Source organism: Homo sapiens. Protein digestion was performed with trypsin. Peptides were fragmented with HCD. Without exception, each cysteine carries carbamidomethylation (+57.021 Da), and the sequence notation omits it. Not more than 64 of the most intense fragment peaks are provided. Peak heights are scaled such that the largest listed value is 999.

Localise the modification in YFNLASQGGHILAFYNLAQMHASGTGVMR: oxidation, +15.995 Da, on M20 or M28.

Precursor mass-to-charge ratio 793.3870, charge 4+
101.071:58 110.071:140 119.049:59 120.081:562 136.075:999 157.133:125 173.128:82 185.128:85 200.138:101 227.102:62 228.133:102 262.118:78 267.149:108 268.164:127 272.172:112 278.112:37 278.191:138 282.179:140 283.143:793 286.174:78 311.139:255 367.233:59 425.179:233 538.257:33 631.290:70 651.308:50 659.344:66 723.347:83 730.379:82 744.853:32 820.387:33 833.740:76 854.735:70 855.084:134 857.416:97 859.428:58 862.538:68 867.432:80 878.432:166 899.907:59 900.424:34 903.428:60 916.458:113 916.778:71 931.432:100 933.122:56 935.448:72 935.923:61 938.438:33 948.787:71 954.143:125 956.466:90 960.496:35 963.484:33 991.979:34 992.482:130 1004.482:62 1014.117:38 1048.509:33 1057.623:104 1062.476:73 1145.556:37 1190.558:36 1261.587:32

The modified site is M28, giving YFNLASQGGHILAFYNLAQMHASGTGVM[Oxidation]R. Checked against y7 at 723.347 and y9 at 931.432: M28 fits, no fit for M20.

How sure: very high
Fragment assignments: [(101.071, "imm(Q)"), (110.071, "imm(H)"), (120.081, "imm(F)"), (136.075, "imm(Y)"), (157.133, "internal-LA-CO"), (185.128, "internal-LA"), (200.138, "internal-NL-CO"), (228.133, "internal-NL"), (262.118, "internal-FN"), (278.112, "internal-YN"), (283.143, "a2"), (311.139, "b2"), (425.179, "b3"), (538.257, "b4"), (631.290, "y12^2"), (659.344, "y7-CH4SO"), (723.347, "y7"), (730.379, "y8-CH4SO"), (744.853, "y14^2"), (854.735, "y24^3"), (878.432, "y25^3"), (899.907, "y16^2"), (931.432, "y9"), (935.448, "y17^2"), (938.438, "b9"), (954.143, "y27^3"), (991.979, "y18^2"), (1048.509, "y19^2"), (1062.476, "y10"), (1145.556, "y21^2"), (1190.558, "y11"), (1261.587, "y12")]